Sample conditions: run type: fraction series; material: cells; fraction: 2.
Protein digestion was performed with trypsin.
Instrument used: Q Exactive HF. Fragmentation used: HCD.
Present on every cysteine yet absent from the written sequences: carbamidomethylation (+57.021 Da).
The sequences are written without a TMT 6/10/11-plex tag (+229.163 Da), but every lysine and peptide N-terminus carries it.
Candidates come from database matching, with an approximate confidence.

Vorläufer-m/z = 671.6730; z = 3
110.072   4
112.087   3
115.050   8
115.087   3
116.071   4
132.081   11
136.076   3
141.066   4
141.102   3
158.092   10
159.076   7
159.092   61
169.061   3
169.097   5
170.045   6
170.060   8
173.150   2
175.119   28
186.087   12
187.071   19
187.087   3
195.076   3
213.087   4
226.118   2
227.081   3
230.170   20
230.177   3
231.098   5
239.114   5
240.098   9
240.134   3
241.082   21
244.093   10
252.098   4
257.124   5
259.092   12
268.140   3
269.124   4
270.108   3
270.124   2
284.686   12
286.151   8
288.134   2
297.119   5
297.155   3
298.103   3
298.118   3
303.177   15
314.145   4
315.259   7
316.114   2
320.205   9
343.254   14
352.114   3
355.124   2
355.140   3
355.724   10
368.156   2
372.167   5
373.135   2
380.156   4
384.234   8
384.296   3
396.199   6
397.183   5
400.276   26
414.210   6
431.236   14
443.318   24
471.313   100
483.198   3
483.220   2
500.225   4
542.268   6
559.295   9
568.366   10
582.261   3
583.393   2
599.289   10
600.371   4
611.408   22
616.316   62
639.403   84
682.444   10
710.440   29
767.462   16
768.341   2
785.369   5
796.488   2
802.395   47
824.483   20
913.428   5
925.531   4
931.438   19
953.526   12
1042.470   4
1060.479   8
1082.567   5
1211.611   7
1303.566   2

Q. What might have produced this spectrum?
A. LGAPAAGGEEEWGQQQR
Match confidence: 99%

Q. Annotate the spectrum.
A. 175.119 y1 +R | 303.177 y2 +Q | 431.236 y3 +Q | 559.295 y4 +Q | 616.316 y5 +G | 802.395 y6 +W | 931.438 y7 +E | 1060.479 y8 +E | 1303.566 y11 +GGE | 343.254 b1 +L | 400.276 b2 +G | 471.313 b3 +A | 568.366 b4 +P | 639.403 b5 +A | 710.440 b6 +A | 767.462 b7 +G | 824.483 b8 +G | 953.526 b9 +E | 1082.567 b10 +E | 1211.611 b11 +E | 158.092 y1-NH3 | 286.151 y2-NH3 | 414.210 y3-NH3 | 542.268 y4-NH3 | 599.289 y5-NH3 | 785.369 y6-NH3 | 913.428 y7-H2O | 1042.470 y8-H2O | 315.259 a1 | 443.318 a3 | 611.408 a5 | 682.444 a6 | 796.488 a8 | 925.531 a9 | 115.050 internal-GG | 141.102 internal-AP-CO | 159.076 internal-GE-CO | 169.061 internal-GE-H2O | 169.097 internal-AP | 186.087 internal-GQ | 187.071 internal-GE | 226.118 internal-GAP | 231.098 internal-EE-CO | 240.134 internal-APA | 241.082 internal-EE-H2O | 244.093 internal-GGE | 257.124 internal-QQ | 259.092 internal-EE | 297.155 internal-GAPA | 298.103 internal-GEE-H2O | 314.145 internal-GQQ | 316.114 internal-GEE | 372.167 internal-WGQ | 373.135 internal-GGEE | 483.220 internal-PAAGGE | 500.225 internal-WGQQ | 112.087 immonium R-NH3 | 159.092 immonium W | 230.170 whole tag

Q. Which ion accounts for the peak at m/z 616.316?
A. The ion at m/z 616.316 is y5, corresponding to the last 5 residues (GQQQR), charge 1+.

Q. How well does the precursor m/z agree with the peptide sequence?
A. The error is +2.8 ppm relative to the theoretical m/z of 671.6711.

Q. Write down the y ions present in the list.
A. y1, y2, y3, y4, y5, y6, y7, y8 and y11.